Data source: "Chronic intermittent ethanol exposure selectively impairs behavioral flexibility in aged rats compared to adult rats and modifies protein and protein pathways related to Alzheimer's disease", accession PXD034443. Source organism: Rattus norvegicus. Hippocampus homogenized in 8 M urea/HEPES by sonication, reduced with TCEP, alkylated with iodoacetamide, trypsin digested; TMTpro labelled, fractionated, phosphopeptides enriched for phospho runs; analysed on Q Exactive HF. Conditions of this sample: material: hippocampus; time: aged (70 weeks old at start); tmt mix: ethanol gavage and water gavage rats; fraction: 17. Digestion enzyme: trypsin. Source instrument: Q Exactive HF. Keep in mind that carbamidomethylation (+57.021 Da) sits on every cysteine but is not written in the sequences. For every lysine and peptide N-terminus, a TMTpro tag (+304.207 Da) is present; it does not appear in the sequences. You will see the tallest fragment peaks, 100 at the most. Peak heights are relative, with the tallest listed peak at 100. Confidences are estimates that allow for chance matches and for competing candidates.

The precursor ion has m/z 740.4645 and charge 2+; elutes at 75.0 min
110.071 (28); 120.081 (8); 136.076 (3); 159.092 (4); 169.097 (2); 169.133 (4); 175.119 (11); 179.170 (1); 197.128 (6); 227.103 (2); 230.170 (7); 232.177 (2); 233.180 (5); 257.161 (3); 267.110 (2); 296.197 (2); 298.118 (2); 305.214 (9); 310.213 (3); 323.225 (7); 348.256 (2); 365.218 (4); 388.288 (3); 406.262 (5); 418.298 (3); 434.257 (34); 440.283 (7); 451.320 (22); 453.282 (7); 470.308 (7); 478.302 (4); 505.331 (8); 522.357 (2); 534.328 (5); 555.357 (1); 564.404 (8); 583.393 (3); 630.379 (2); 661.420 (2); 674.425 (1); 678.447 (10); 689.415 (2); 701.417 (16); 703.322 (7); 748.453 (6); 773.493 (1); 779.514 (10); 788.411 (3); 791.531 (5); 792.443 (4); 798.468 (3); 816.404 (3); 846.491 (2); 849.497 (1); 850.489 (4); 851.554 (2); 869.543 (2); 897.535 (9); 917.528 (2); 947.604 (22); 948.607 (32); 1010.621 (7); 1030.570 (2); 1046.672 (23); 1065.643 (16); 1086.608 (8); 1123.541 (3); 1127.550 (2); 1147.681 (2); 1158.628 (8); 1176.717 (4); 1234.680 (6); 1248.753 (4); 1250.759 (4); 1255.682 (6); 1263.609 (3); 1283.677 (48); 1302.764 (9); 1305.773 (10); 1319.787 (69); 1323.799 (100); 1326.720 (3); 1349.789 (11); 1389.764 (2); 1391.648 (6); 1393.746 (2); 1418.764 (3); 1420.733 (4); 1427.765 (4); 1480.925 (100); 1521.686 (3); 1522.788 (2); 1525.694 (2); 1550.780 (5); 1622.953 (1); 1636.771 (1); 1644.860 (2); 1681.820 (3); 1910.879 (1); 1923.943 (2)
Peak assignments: 175.119: y1 +R; 470.308: y4 +PVV; 583.393: y5 +L; 779.514: y7 +PV; 947.604: y9 +PA; 1046.672: y10 +V; 434.257: b1 +E; 630.379: b3 +VP; 701.417: b4 +A; 798.468: b5 +P; 897.535: b6 +V; 1010.621: b7 +L; 257.161: y2-NH3; 453.282: y4-NH3; 406.262: a1; 505.331: a2; 869.543: a6; 305.214: tag ion
Candidates, best first: {"EVPAPVLPVVR": 0.99}
Mods: only the fixed ones
Formula: C63[13C]7H119N15[15N]2O17
Monoisotopic mass: 1478.9145 Da
Explained intensity: 20%
Bonds covered: 8 of 10
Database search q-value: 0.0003